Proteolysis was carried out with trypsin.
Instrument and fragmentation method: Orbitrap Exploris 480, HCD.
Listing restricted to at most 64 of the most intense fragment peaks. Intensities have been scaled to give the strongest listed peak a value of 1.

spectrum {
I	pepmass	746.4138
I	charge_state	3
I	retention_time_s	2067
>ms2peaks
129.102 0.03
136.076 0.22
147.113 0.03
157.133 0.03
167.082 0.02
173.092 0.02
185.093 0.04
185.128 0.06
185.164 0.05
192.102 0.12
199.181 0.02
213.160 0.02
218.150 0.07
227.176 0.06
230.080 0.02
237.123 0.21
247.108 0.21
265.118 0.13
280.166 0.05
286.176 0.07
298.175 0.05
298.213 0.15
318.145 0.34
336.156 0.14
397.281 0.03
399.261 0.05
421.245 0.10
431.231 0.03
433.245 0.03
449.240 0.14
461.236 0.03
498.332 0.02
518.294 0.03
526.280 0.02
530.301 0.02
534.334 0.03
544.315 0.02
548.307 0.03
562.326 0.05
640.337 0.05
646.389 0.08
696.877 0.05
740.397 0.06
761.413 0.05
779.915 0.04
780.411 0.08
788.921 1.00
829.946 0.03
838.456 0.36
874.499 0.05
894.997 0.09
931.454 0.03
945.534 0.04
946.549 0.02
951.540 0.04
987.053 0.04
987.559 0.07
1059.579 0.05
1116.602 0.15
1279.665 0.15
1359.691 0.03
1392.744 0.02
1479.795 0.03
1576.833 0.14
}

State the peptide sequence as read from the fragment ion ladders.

Precursor record: m/z 746.4138 | charge 3+ | neutral mass 2236.220 Da.

From the C-terminus, the y series, with water plus one proton (19.018) as its origin:
y1 147.113: +128.095 = K
y2 218.150: +71.037 = A
y ion 518.294: +300.144 = a stretch that the mass alone does not identify
y ion 646.389: +128.095 = K
y ion 761.413: +115.024 = D
y ion 874.499: +113.086 = L/I
y ion 945.534: +71.035 = A
y ion 1059.579: +114.045 = N
y ion 1116.602: +57.023 = G
y ion 1279.665: +163.063 = Y
y ion 1392.744: +113.079 = L/I
y ion 1479.795: +87.051 = S
y ion 1576.833: +97.038 = P
Last y ion to whole peptide (MH+): 660.39 = a stretch that the mass alone does not identify

b series | from N-terminus | start H+ (1.007):
b2 265.118: +264.111 = possibly T + Y (order not shown)
b3 336.156: +71.038 = A
b4 449.240: +113.084 = L/I
b5 562.326: +113.086 = L/I

Given the precursor mass, the b ion at 562.326 and the y ion at 1576.833 break bonds that are 99.08 apart: V

Sequence with mass gaps: <264.111>ALLVPSLYGNALDK<300.144>AK. L stands for leucine or isoleucine, which have the same mass.

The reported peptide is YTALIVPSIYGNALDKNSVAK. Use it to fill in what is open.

- YT: calculated 264.111, observed 264.111
- NSV: calculated 300.143, observed 300.144
Its calculated mass is 2236.210 Da, and the precursor gives 2236.220.

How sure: 99%
Ions assigned: 147.113: y1; 218.150: y2; 518.294: y5; 646.389: y6; 761.413: y7; 874.499: y8; 945.534: y9; 1059.579: y10; 1116.602: y11; 1279.665: y12; 640.337: y12^2; 1392.744: y13; 696.877: y13^2; 1479.795: y14; 740.397: y14^2; 1576.833: y15; 788.921: y15^2; 838.456: y16^2; 894.997: y17^2; 951.540: y18^2; 987.053: y19^2; 265.118: b2; 336.156: b3; 449.240: b4; 562.326: b5; 129.102: y1-H2O; 779.915: y15-H2O^2; 780.411: y15-NH3^2; 829.946: y16-NH3^2; 247.108: b2-H2O; 318.145: b3-H2O; 431.231: b4-H2O; 544.315: b5-H2O; 237.123: a2; 421.245: a4; 157.133: int. AL-CO; 167.082: int. PS-H2O; 173.092: int. TA; 185.093: int. PS; 185.128: int. AL; 185.164: int. IV-CO; 199.181: int. LI-CO; 213.160: int. IV; 227.176: int. LI; 280.166: int. PSI-H2O; 286.176: int. TAL; 298.175: int. PSI; 298.213: int. ALI; 397.281: int. ALIV; 399.261: int. TALI; 136.076: immonium Y; 987.559: y19^2 M+1